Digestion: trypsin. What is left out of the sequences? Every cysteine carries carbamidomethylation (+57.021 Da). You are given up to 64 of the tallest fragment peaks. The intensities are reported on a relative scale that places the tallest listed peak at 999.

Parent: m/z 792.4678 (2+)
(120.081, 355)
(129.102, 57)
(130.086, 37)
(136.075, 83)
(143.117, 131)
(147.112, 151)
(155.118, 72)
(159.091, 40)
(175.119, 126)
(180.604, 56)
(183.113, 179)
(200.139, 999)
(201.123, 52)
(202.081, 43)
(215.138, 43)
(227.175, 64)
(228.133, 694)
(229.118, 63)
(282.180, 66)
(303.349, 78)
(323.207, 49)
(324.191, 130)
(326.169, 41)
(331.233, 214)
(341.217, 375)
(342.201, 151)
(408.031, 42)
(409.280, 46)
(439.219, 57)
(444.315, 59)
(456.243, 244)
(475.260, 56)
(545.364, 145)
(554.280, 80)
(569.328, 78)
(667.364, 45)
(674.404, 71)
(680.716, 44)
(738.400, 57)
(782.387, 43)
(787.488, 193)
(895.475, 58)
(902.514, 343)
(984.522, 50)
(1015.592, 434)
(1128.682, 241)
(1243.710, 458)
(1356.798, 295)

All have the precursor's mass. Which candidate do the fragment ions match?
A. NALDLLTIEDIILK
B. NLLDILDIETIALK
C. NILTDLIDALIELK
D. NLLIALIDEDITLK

Candidate B. In terms of matched b and y ions, the counts are 1 for A, 15 for B, 5 for C and 5 for D.

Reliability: secure, 99%
Marked peaks: 147.11: y1+ +K, 331.23: y3+ +AL, 444.32: y4+ +I, 545.36: y5+ +T, 674.40: y6+ +E, 787.49: y7+ +I, 902.51: y8+ +D, 1015.59: y9+ +L, 1128.68: y10+ +I, 1243.71: y11+ +D, 1356.80: y12+ +L, 228.13: b2+ +NL, 341.22: b3+ +L, 456.24: b4+ +D, 569.33: b5+ +I, 129.10: y1-H2O+, 130.09: y1-NH3+, 323.21: b3-H2O+, 324.19: b3-NH3+, 439.22: b4-NH3+, 200.14: a2+, 201.12: int. LD-CO, 215.14: int. TI, 227.18: int. LL, 229.12: int. LD, 342.20: int. LLD